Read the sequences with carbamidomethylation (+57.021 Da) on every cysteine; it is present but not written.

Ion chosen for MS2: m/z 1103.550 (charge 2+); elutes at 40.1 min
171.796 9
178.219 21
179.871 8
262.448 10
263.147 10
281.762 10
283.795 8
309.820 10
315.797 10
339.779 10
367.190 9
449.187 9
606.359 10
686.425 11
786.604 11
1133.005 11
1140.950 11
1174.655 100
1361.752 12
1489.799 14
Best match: INSDASEESVPIYDVLKGNR
Probability correct: 0.60
Fragment ions: 686.425 [y_6], 1174.655 [y_10], 1489.799 [y_13]

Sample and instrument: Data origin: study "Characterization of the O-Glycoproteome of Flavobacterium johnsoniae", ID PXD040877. The biological source of the sample is Flavobacterium johnsoniae UW101. Sample details: strain: UW101; extract: SDS-PAGE gel bands, trypsin digest. The peptides result from digestion with trypsin. The instrument used was Orbitrap Fusion Lumos.